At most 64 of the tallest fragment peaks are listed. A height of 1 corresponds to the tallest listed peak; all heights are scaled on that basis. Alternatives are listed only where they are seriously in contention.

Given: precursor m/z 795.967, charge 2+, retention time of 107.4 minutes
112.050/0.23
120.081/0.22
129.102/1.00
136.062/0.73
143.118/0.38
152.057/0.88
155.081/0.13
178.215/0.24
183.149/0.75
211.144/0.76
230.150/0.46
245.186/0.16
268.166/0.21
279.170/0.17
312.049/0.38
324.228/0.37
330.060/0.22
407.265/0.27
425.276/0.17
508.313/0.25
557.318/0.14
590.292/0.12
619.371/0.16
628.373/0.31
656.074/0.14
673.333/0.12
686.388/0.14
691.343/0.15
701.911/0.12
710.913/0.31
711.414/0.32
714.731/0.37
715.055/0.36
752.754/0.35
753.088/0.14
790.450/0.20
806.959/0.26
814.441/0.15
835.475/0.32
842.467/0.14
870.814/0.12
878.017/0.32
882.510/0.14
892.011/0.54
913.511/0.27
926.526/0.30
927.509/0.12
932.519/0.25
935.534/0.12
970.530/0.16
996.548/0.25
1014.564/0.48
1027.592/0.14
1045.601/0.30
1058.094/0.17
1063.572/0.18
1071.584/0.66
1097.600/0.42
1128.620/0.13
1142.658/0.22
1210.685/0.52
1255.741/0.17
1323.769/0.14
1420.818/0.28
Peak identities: Imm-F = 120.081, a(2) = 143.118, b(3) = 268.166, y(2) = 279.170, y(3) = 407.265, y(4) = 508.313, y(12)-H2O^2+ = 701.911, y(12)^2+ = 710.913, y(12)^2+ M+1 = 711.414, y(7) = 882.510, y(8) = 996.548, y(9) = 1097.600, y(10) = 1210.685, y(11) = 1323.769, y(12) = 1420.818
Best match: GIPLLTNFQVTKLF - 0.99
Monoisotopic mass: 1589.9181 Da
Protein: Carbamoyl-phosphate synthase [ammonia], mitochondrial (CPS1, P31327)
Protein's organism: Homo sapiens

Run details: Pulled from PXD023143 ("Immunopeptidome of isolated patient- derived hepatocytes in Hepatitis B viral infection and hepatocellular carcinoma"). Source species: Homo sapiens. Data were acquired on peptides that had not been treated with a protease. These are HCD spectra acquired on Orbitrap Fusion Lumos.